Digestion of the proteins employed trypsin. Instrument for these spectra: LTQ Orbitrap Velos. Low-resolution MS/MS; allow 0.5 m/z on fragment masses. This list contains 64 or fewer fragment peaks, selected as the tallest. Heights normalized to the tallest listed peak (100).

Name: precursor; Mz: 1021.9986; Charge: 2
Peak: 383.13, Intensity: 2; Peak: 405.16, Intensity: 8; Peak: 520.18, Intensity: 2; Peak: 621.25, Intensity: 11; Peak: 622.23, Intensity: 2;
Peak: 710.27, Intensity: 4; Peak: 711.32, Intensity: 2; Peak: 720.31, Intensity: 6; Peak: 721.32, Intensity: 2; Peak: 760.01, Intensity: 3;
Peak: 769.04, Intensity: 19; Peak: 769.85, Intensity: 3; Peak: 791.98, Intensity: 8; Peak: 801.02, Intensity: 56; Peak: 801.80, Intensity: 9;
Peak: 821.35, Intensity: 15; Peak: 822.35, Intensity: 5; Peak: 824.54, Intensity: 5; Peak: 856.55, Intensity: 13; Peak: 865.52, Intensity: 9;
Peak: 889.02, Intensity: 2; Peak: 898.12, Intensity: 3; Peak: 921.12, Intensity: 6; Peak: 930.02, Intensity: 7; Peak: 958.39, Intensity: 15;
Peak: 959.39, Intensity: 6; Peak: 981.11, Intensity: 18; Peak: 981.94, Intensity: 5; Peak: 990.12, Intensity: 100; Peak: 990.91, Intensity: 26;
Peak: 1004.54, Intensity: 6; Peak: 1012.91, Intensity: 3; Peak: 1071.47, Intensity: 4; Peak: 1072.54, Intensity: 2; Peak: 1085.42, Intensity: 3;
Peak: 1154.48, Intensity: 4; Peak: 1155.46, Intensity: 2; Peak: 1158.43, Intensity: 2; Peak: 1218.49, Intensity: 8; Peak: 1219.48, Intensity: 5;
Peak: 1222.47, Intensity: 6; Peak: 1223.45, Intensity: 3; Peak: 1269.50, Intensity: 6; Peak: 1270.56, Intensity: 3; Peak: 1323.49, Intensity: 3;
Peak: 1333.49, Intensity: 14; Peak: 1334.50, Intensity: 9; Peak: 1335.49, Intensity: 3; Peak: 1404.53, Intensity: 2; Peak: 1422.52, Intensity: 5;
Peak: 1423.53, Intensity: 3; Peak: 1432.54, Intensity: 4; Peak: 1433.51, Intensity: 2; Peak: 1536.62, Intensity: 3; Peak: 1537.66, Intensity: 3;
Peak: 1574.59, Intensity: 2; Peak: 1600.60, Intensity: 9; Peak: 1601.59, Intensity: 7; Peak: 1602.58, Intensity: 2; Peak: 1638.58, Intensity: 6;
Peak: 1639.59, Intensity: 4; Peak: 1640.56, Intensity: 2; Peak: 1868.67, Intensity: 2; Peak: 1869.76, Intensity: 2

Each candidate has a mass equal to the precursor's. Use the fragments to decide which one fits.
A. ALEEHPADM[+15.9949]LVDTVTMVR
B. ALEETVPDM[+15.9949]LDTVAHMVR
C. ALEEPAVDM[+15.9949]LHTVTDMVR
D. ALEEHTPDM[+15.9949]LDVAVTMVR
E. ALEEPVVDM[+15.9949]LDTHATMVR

It is C, ALEEPAVDM[+15.9949]LHTVTDMVR.

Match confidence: 0.99
Explained peaks: 801.02 y14 2+, 821.35 y7, 958.39 y8, 1333.49 y11, 856.55 y15-H2O 2+, 621.25 y5, 1600.60 y14, 1334.50 y11 iso1, 865.52 y15 2+, 1218.49 y10, 405.16 y3, 930.02 y16 2+, 1601.59 y14 iso1, 720.31 y6, 959.39 y8 iso1, 1222.47 b11, 1638.58 b15, 1422.52 b13, 822.35 y7 iso1, 1219.48 y10 iso1, 1071.47 y9, 710.27 b7, 1639.59 b15 iso1, 1432.54 y12, 1012.91 prec-H2O 2+, 1223.45 b11 iso1, 1323.49 b12, 1423.53 b13 iso1, 1085.42 b10, 1433.51 y12 iso1, 622.23 y5 iso1, 520.18 y4, 1072.54 y9 iso1, 1868.67 b17, 1404.53 b13-H2O, 1869.76 b17 iso1, 721.32 y6 iso1, 711.32 b7 iso1